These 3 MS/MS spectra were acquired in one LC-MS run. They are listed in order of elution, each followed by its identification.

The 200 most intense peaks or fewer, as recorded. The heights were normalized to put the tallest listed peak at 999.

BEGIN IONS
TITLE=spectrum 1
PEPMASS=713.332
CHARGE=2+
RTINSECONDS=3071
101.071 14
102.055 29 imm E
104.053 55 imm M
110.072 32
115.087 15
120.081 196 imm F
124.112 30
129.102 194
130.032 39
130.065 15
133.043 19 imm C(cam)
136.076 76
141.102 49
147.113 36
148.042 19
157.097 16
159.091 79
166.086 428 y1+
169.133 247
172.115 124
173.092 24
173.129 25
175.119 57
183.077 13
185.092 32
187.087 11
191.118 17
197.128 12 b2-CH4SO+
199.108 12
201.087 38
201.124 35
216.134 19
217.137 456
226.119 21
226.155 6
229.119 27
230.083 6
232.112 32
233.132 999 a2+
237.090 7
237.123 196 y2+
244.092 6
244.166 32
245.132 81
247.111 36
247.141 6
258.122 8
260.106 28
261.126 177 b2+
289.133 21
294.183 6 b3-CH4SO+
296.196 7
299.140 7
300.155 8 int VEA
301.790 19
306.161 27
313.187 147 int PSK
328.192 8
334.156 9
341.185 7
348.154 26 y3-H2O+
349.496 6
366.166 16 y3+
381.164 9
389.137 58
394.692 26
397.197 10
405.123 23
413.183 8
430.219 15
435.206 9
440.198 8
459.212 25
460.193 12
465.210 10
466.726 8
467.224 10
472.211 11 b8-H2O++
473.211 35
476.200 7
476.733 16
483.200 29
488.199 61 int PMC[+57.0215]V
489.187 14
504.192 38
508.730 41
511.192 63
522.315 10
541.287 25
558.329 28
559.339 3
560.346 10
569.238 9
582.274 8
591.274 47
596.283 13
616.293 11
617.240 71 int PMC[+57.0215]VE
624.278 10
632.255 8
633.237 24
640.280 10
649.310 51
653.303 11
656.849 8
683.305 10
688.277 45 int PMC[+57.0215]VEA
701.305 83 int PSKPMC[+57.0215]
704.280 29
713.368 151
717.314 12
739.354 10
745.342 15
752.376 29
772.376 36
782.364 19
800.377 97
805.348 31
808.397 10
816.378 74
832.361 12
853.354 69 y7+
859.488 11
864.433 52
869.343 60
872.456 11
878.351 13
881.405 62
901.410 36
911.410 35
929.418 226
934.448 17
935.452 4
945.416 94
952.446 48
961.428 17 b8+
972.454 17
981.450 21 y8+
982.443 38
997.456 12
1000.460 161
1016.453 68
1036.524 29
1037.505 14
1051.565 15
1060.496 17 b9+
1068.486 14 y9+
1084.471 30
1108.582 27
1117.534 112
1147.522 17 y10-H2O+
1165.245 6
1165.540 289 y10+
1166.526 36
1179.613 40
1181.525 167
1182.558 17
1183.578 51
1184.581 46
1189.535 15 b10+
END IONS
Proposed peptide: M[+15.9949]IPSKPMC[+57.0215]VEAF
P(correct): 0.90
Runners-up: MIPSKPM[+15.9949]C[+57.0215]VEAF (prob. 0.10)
Too few site-determining ions to place the modification firmly.
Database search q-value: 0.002
Neutral mass: 1424.649 Da
Specificity: one end was not made by the enzyme

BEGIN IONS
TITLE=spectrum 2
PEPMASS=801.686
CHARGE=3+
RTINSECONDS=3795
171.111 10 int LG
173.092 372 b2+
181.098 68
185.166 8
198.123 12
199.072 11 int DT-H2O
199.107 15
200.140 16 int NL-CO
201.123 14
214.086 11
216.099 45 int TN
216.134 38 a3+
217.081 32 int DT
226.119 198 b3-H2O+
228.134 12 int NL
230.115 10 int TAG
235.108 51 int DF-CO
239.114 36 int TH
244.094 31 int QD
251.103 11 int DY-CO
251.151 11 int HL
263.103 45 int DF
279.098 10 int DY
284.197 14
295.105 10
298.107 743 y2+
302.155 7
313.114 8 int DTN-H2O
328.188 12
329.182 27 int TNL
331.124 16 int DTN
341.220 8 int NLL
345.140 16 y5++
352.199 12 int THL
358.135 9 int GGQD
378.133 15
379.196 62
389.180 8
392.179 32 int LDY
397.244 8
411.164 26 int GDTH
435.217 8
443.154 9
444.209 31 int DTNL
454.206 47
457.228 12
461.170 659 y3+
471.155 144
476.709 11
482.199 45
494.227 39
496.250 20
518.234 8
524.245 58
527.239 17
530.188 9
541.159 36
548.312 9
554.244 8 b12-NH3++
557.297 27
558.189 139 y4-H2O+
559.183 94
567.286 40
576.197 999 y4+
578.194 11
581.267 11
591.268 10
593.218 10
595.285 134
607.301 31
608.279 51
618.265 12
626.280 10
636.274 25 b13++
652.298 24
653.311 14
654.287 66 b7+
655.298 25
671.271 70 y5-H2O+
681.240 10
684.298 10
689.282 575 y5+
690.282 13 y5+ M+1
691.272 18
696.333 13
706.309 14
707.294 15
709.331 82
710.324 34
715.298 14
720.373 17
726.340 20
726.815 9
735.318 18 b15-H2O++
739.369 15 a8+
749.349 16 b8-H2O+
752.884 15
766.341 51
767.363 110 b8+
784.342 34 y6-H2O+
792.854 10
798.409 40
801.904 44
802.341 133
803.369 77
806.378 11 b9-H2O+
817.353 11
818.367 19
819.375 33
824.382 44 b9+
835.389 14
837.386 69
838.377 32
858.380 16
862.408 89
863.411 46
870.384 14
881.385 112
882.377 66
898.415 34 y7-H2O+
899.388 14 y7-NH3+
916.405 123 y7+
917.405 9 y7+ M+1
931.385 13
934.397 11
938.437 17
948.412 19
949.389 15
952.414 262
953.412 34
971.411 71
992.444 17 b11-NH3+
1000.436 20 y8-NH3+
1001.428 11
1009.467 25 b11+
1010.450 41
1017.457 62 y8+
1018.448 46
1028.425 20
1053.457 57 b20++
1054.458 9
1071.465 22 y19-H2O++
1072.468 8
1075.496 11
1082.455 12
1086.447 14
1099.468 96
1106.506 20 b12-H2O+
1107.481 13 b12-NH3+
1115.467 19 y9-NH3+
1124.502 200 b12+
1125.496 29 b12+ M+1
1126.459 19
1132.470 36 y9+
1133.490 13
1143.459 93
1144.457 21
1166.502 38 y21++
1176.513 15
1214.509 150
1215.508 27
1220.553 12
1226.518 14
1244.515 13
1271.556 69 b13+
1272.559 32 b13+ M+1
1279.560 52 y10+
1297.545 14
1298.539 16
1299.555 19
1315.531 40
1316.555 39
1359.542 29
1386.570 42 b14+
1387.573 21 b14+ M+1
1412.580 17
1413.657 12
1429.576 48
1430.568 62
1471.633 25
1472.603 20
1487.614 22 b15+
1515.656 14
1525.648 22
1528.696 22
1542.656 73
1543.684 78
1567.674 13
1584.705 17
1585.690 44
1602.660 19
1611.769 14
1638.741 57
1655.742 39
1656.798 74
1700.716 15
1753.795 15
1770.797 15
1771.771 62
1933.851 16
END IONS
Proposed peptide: ATAGDTHLGGQDFDTNLLDYC[+47.9847]K
P(correct): 0.90
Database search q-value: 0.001
Neutral mass: 2402.036 Da

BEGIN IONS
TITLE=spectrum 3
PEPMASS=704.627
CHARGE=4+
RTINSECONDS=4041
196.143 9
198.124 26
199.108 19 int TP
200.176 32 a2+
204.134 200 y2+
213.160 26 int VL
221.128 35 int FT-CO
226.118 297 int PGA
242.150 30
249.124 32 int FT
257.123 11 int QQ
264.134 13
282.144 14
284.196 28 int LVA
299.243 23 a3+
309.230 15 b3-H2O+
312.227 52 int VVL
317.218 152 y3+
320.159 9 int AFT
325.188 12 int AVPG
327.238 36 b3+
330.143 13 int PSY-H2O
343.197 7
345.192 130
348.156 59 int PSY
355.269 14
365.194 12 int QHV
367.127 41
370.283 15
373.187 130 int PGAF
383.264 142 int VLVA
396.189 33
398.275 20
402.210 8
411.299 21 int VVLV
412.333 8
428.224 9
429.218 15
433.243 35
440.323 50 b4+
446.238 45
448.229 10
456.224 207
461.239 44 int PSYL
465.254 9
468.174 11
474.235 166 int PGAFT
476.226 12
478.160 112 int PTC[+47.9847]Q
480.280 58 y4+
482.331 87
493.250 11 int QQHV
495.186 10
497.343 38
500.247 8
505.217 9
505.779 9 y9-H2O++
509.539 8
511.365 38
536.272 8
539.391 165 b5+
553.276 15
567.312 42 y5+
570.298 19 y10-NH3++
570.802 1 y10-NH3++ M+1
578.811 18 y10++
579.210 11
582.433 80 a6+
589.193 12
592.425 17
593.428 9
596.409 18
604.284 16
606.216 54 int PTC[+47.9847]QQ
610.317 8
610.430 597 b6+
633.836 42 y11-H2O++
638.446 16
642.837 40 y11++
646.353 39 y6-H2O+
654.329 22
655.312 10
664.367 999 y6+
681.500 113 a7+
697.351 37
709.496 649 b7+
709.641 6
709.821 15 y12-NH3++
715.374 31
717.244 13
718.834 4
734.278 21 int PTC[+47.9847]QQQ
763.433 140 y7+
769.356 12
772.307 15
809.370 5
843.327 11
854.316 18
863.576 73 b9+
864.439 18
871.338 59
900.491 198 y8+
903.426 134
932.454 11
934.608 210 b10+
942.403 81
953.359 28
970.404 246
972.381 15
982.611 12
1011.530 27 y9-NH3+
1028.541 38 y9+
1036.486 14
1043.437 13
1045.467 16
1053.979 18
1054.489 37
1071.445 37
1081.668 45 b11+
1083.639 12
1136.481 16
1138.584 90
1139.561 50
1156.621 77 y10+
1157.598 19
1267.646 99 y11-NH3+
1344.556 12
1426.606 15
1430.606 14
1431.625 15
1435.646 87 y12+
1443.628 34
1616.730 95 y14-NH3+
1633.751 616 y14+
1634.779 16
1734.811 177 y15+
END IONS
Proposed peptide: KVVLVAVPGAFTPTC[+47.9847]QQQHVPSYLGK
P(correct): 0.90
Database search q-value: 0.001
Neutral mass: 2814.479 Da

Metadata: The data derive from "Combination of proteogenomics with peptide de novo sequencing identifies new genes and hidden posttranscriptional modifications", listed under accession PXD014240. This one is from Sordaria macrospora. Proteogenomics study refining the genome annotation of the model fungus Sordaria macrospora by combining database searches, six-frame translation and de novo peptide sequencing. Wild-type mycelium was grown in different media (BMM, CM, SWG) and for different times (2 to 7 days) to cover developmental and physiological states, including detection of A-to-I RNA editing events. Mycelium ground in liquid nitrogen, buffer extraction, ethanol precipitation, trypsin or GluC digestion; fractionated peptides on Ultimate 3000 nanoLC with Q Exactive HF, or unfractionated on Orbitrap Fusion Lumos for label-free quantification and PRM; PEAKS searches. Sample details: strain: R19027 (wild type); genotype: wild type; genome: PRJNA391581; material: mycelium; time: 7 days; medium: BMM liquid medium; method: trypsin digestion, pH 8. Digestion was done with trypsin.